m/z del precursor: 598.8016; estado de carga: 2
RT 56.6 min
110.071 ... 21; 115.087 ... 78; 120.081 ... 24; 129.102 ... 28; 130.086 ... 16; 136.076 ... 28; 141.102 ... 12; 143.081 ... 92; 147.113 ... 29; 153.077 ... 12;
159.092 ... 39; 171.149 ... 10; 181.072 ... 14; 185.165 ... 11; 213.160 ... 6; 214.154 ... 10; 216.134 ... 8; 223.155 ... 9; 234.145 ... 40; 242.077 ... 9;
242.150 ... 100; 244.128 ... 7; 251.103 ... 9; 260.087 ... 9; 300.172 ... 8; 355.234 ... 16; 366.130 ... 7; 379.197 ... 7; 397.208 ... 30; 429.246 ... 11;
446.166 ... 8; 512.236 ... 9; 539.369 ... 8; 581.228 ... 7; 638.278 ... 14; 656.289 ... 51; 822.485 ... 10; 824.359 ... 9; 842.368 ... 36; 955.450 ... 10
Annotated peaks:
y1 +K: 147.113
y2 +S: 234.145
y3 +Y: 397.208
y4 +D: 512.236
y6 +GS: 656.289
y7 +W: 842.368
y8 +L: 955.450
b1 +[Carbamyl]-V: 143.081
b2 +V: 242.150
b3 +L: 355.234
y1-H2O: 129.102
y1-NH3: 130.086
y2-H2O: 216.134
y3-H2O: 379.197
y6-H2O: 638.278
y7-H2O: 824.359
a1: 115.087
a2: 214.154
int(VL-CO): 185.165
int(VL): 213.160
int(GSD-H2O): 242.077
int(YS): 251.103
int(GSD): 260.087
int(LW): 300.172
int(SDY): 366.130
int(WGSD): 446.166
immonium Y: 136.076
immonium W: 159.092
Ranking:
1. [Carbamyl]-VVLWGSDYSK | 99%
Monoisotopic mass: 1195.5873 Da | Backbone bonds with an ion: 8 of 9 | From protein: Echinoderm microtubule-associated protein-like 2 (EML2, O95834) | Protein's organism: Homo sapiens | Precursor neutral mass: 1195.589 Da

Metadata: Taxonomy: Homo sapiens. The sample: clinical group: histologically normal; time: adult; material: CD4+ T cells; extract: basic reversed-phase peptide fractionation; method: basic reversed-phase fractionation, LTQ Orbitrap Velos; fraction: 18. The peptides come from proteins digested with trypsin. Precursors were fragmented using HCD.